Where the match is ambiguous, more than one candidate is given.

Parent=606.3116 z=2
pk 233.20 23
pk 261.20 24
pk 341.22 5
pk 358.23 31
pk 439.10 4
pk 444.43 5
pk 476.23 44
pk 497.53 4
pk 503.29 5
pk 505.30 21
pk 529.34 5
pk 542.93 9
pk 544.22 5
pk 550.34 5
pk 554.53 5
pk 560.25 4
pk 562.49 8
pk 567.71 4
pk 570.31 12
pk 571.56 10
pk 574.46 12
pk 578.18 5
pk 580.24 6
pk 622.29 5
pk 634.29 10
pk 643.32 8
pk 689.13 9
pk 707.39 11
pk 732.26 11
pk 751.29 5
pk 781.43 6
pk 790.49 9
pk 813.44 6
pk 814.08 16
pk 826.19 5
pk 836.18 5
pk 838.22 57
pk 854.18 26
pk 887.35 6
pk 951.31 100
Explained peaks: 951.31 y8 | 838.22 y7 | 476.23 y8^2 | 358.23 y3 | 854.18 b7 | 261.20 b2 or y2 | 233.20 a2 | 505.30 y4 | 707.39 b6 | 634.29 y5 | 689.13 b6-H2O | 781.43 y6 | 578.18 b5 | 550.34 a5 | 341.22 y3-NH3 | 560.25 b5-H2O
ID: FILGM[+15.9949]EFPNK [confident]
PTMs: oxidation on M5; Chemical formula: C57H86N12O15S; Theoretical neutral mass: 1210.6056 Da; From protein: Post-transcriptional regulator MKT1 (MKT1, P40850); Location: 223-232; Species: Saccharomyces cerevisiae; Order not fixed by the main ion series: F1-I2, P8-K10

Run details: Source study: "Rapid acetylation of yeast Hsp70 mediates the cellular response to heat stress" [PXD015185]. The biological source of the sample is Saccharomyces cerevisiae. His6-Ssa1 affinity purification; SDS-PAGE gel plug, reduction, alkylation, trypsin digestion; C8 trap and C18 nano-LC 90 min gradient; Q Exactive Orbitrap data-dependent HCD MS/MS; MaxQuant LFQ. The protein sample was treated with trypsin for digestion. Fragment m/z values are accurate only to about 0.5.